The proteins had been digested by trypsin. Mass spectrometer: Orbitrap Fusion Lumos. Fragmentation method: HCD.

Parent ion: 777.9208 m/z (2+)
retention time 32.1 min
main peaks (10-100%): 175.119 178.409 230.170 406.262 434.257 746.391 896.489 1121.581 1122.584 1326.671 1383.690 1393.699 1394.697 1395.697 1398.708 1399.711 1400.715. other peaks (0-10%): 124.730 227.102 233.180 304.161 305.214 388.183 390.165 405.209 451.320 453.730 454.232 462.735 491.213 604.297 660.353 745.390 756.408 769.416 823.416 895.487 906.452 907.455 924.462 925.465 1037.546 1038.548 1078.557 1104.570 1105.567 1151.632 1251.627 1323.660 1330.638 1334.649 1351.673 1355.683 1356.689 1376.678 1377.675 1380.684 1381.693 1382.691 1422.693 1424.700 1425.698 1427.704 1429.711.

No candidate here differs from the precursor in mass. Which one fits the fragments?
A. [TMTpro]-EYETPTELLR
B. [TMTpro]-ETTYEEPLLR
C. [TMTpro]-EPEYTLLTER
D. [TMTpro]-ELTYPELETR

Final answer: C, [TMTpro]-EPEYTLLTER. A count of matched b and y ions gives 4 for A, 3 for B, 10 for C and 7 for D.

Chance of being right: 99%
Peaks accounted for:
- y1+, 175.119
- y2+, 304.161
- y3+, 405.209
- y7+, 895.487
- y9+, 1121.581
- b1+, 434.257
- b3+, 660.353
- b4+, 823.416
- b5+, 924.462
- b6+, 1037.546
- y3-NH3+, 388.183
- b5-H2O+, 906.452
- a1+, 406.262
- cleaved tag, 305.214
- b5-H2O+ isotope, 907.455